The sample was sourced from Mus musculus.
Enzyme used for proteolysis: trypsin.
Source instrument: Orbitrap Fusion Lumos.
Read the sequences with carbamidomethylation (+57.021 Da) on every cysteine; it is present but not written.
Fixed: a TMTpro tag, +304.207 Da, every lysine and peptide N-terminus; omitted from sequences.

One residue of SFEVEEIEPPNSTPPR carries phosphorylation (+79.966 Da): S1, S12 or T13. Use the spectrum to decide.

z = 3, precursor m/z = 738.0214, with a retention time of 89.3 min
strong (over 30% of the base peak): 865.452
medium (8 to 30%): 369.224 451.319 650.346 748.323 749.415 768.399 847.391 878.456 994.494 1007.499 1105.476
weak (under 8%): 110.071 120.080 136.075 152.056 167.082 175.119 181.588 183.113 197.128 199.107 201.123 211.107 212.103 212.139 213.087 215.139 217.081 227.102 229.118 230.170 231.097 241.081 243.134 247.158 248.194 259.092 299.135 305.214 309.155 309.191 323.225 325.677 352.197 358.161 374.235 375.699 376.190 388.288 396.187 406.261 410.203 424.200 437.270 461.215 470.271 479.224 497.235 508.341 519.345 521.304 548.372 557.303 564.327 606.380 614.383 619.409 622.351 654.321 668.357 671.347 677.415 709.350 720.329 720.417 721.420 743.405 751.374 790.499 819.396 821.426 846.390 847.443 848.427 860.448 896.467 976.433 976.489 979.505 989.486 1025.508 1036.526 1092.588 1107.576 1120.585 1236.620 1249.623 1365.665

Site = S1; peptide = S[Phospho]FEVEEIEPPNSTPPR. Judged by b3 at 748.323, y7 at 768.399 and y8 at 865.452, the fit is to S1 and not to S12. The site that agrees with b3 at 748.323, y7 at 768.399 and y8 at 865.452 is S1 and not T13.

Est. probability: 99%
Labelled peaks: imm F 120.080, y1 175.119, int. TP 199.107, int. EV-28 201.123, int. EV-18 211.107, int. PN 212.103, int. EI-28 215.139, int. EP 227.102, int. EV 229.118, int. EE-28 231.097, int. EE-18 241.081, int. EI 243.134, int. EE 259.092, int. PNS 299.135, intact tag 305.214, int. PPN 309.155, y3-17 352.197, int. EVE 358.161, y3 369.224, y7-18^2 375.699, y7-17^2 376.190, int. PPNS 396.187, y4 470.271, int. PPNST 497.235, b2-98 521.304, y5 557.303, b3-98 650.346, y6-17 654.321, y6 671.347, a3 720.329, b3 748.323, b4-98 749.415, y7-17 751.374, y7 768.399, a4 819.396, b4 847.391, y8-18 847.443, y8-17 848.427, y8 865.452, b5-98 878.456, b5 976.433, y9-18 976.489, y9 994.494, b6-98 1007.499, b6 1105.476, y10 1107.576, b7-98 1120.585, y11 1236.620, b8-98 1249.623, y12 1365.665